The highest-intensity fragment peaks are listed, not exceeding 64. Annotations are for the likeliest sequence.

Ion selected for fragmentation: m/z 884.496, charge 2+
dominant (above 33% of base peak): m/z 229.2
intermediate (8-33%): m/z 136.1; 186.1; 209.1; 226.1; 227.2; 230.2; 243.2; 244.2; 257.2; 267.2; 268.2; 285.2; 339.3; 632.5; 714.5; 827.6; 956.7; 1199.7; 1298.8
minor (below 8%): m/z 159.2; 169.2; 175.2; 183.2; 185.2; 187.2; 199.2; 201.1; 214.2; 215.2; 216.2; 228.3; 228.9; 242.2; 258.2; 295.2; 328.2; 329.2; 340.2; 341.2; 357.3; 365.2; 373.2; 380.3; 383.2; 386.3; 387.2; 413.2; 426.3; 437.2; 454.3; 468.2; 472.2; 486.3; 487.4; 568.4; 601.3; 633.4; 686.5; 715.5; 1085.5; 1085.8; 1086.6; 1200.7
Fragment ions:
- y2, 229.2
- y3, 357.3
- b2, 186.1
- b4, 386.3
- b5, 487.4
- b6, 601.3
- b7, 714.5
- b8, 827.6
- b9, 956.7
- b10, 1085.8
- b11, 1199.7
- b12, 1298.8
- y3-H2O, 339.3
- b2-NH3, 169.2
- a7, 686.5
- b7 iso1, 715.5
- b10 iso1, 1086.6
- b11 iso1, 1200.7
Candidate sequences:
1. KGSITNILEENVIQPL: 0.99
Modifications: none
Molecular formula: C78H134N20O26
Calculated monoisotopic mass: 1766.9778 Da
Intensity explained: 46%
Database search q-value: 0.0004
From protein: T-complex protein 1 subunit delta (551275, A0A7M7R9Q8)
Location: 491-506
Peptide ends: one end was not made by the enzyme
Stretches of unproven order: K1-G2, S3-I4, P15-L16

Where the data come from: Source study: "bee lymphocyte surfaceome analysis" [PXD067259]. Sample species: Apis mellifera. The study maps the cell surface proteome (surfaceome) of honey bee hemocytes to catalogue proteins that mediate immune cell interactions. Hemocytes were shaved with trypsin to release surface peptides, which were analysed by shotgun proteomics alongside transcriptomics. Conditions of this sample: material: hemocytes; extract: cell-surface tryptic shaving peptides. The sample was digested using trypsin. The measurements used Orbitrap Exploris 240 as the mass spectrometer and HCD for fragmentation. Fragment m/z values are accurate only to about 0.5.